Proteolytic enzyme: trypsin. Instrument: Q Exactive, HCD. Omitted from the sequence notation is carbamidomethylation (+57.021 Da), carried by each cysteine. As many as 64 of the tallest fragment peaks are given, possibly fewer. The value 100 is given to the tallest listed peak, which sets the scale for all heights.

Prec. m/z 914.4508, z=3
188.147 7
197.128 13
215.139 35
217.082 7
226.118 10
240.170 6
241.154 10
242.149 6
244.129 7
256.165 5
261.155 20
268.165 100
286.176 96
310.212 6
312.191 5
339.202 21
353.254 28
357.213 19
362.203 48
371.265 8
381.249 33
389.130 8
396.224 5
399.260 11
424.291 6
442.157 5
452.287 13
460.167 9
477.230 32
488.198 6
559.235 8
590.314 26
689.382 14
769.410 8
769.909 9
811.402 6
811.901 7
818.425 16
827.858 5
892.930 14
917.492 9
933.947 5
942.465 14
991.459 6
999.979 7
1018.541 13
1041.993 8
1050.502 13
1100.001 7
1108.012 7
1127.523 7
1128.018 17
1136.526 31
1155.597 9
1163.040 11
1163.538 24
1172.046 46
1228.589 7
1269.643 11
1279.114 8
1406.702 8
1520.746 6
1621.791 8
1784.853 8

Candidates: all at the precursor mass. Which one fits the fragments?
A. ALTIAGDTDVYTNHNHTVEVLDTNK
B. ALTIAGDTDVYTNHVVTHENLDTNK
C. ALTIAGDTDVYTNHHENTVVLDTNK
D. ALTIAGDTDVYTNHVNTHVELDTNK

Choose A, ALTIAGDTDVYTNHNHTVEVLDTNK. Count of matched b and y ions: 26 for A, 21 for B, 22 for C and 22 for D.

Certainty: 0.99
Fragment annotation: {"261.155": "y2", "362.203": "y3", "477.230": "y4", "590.314": "y5", "689.382": "y6", "818.425": "y7", "917.492": "y8", "1018.541": "y9", "1155.597": "y10", "1269.643": "y11", "1406.702": "y12", "1520.746": "y13", "1621.791": "y14", "811.402": "y14²⁺", "1784.853": "y15", "892.930": "y15²⁺", "942.465": "y16²⁺", "999.979": "y17²⁺", "1050.502": "y18²⁺", "1108.012": "y19²⁺", "1136.526": "y20²⁺", "1172.046": "y21²⁺", "1228.589": "y22²⁺", "1279.114": "y23²⁺", "286.176": "b3", "399.260": "b4", "244.129": "y2-NH3", "933.947": "y16-NH3²⁺", "991.459": "y17-NH3²⁺", "1041.993": "y18-NH3²⁺", "1127.523": "y20-H2O²⁺", "1128.018": "y20-NH3²⁺", "1163.040": "y21-H2O²⁺", "1163.538": "y21-NH3²⁺", "268.165": "b3-H2O", "381.249": "b4-H2O", "452.287": "b5-H2O", "371.265": "a4", "197.128": "internal LT-H2O", "215.139": "internal LT", "217.082": "internal DT", "242.149": "internal IAG", "389.130": "internal GDTD", "811.901": "y14²⁺+i"}